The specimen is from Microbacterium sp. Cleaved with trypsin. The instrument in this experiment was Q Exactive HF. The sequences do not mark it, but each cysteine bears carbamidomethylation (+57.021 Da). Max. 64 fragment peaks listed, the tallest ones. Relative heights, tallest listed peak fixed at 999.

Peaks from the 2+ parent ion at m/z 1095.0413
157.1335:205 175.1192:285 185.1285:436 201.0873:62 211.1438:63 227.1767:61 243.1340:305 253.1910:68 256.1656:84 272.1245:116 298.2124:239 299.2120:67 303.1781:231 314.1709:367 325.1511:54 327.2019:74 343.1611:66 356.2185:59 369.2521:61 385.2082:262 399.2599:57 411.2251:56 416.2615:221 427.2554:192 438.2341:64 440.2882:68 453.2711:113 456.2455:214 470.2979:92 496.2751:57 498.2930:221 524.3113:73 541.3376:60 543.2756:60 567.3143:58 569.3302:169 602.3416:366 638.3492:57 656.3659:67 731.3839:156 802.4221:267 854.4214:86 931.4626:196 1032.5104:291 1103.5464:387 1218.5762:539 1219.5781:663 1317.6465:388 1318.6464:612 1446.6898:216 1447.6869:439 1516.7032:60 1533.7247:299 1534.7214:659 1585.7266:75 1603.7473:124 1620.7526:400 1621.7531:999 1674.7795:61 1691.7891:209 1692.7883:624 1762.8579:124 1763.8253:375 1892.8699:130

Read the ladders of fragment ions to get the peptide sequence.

The precursor appears at m/z 1095.0413 with charge 2+; its neutral mass is 2188.068 Da.

y ions read from the C-terminal end; the starting point is water plus a proton (19.018):
y1 175.1192: +156.1014 = R
y2 303.1781: +128.0589 = Q
y3 416.2615: +113.0834 = L/I
y4 602.3416: +186.0801 = W
y5 731.3839: +129.0423 = E
y6 802.4221: +71.0382 = A
y7 931.4626: +129.0405 = E
y8 1032.5104: +101.0478 = T
y9 1103.5464: +71.0360 = A
y10 1218.5762: +115.0298 = D
y11 1317.6465: +99.0703 = V
y12 1446.6898: +129.0433 = E
y13 1533.7247: +87.0349 = S
y14 1620.7526: +87.0279 = S
y15 1691.7891: +71.0365 = A
The last y ion falls 497.29 short of MH+, which corresponds to a gap, left open

b ladder (N-terminus first), start = proton (1.007):
b2 185.1285: +184.1212 = maybe A + L/I; order not shown
b3 298.2124: +113.0839 = L/I
b4 427.2554: +129.0430 = E
b5 498.2930: +71.0376 = A
b6 569.3302: +71.0372 = A
b7 656.3659: +87.0357 = S

Sequence with mass gaps: <184.1212>LEAASSEVDATEAEWLQR. Mass does not tell L from I, so L stands for either.

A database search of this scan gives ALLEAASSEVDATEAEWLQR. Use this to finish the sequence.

184.1212 Da is AL, whose residues add up to 184.121.
Peptide mass: 2188.065 Da (calculated).

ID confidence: 99%
Annotation:
175.12,y_1
303.18,y_2
416.26,y_3
602.34,y_4
731.38,y_5
802.42,y_6
931.46,y_7
1032.51,y_8
1103.55,y_9
1218.58,y_10
1317.65,y_11
1446.69,y_12
1533.72,y_13
1620.75,y_14
1691.79,y_15
185.13,b_2
298.21,b_3
427.26,b_4
498.29,b_5
569.33,b_6
656.37,b_7
1516.70,y_13-NH3
638.35,b_7-H2O
854.42,b_9-H2O
157.13,a_2
399.26,a_4
470.30,a_5
541.34,a_6
201.09,int. EA
227.18,int. LL
243.13,int. LE
272.12,int. EAA
314.17,int. LEA
356.22,int. LLE
385.21,int. LEAA
1219.58,y_10 M+1
1318.65,y_11 M+1